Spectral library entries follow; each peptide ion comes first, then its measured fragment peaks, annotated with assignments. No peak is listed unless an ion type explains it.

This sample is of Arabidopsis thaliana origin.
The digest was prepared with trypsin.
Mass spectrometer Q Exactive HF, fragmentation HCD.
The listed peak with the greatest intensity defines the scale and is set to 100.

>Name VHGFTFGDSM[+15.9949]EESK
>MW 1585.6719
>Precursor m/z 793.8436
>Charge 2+
110.072:18 <imm. H>
120.081:5 <imm. F>
129.102:19 <y1-H2O>
147.113:9 <y1>
209.140:17 <a2>
234.145:21 <y2>
237.135:100 <b2>
294.155:27 <b3>
413.232:5 <a4>
441.225:7 <b4>
712.309:7 <y13-CH4SO++>
726.294:6 <y6>
744.312:21 <y13++>
761.846:14 <parent-CH4SO++>
898.344:6 <y8>
1082.460:5 <y10-CH4SO>
1146.461:8 <y10>
1286.547:26 <y12-CH4SO>
1350.541:40 <y12>
//
How sure: almost certain

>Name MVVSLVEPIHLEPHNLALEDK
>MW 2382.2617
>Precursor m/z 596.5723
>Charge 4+
104.053:17 <imm. M>
110.072:8 <imm. H>
147.113:5 <y1>
159.114:9 <int. VS-CO>
173.129:20 <int. SL-CO>
187.108:11 <int. VS>
201.123:28 <int. SL>
203.121:100 <a2>
229.118:12 <int. VE>
231.116:52 <b2>
262.140:13 <y2>
282.181:16 <int. VSL-H2O>
300.192:15 <int. VSL>
330.185:5 <b3>
518.774:12 <y9++>
542.625:7 <y14+++>
590.331:9 <int. PIHLE>
708.365:15 <y12++>
802.428:7 <y7>
813.438:28 <y14++>
868.951:12 <y15-H2O++>
877.959:8 <y15++>
927.491:13 <y16++>
1027.538:6 <y18++>
1036.543:12 <y9>
//
How sure: almost certain